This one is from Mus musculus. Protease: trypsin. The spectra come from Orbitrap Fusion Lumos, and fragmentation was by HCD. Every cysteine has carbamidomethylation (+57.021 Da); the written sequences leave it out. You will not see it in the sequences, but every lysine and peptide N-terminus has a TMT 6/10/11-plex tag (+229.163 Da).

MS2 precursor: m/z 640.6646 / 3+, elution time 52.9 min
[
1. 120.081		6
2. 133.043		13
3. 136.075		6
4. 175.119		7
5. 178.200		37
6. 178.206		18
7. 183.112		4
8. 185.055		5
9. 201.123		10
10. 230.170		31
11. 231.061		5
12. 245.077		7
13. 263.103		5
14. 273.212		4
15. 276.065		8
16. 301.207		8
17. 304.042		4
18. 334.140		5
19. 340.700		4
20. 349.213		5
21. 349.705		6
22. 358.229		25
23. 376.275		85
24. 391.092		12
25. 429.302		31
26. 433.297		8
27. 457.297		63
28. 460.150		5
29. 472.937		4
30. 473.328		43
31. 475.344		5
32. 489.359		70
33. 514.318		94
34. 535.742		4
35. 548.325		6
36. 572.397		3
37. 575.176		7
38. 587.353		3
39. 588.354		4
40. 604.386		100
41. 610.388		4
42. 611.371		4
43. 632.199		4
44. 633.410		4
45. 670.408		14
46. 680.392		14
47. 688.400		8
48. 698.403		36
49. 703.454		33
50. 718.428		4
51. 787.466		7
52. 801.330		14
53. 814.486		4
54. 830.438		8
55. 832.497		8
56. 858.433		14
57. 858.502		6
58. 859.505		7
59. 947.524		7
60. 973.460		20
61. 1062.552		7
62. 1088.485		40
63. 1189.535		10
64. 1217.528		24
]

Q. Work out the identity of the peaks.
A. 376.275 -> y1, 489.359 -> y2, 604.386 -> y3, 703.454 -> y4, 832.497 -> y5, 947.524 -> y6, 1062.552 -> y7, 301.207 -> b1, 358.229 -> b2, 457.297 -> b3, 514.318 -> b4, 611.371 -> b5, 698.403 -> b6, 858.433 -> b7, 973.460 -> b8, 1088.485 -> b9, 1217.528 -> b10, 814.486 -> y5-18, 680.392 -> b6-18, 273.212 -> a1, 429.302 -> a3, 670.408 -> a6, 830.438 -> a7, 1189.535 -> a10, 231.061 -> internal DD, 245.077 -> internal DE, 276.065 -> internal CD, 391.092 -> internal CDD, 460.150 -> internal PSCD, 575.176 -> internal PSCDD, 133.043 -> immonium C(cam), 230.170 -> intact tag

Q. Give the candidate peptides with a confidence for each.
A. AGVGPSCDDEVDLK
Estimated confidence: near certain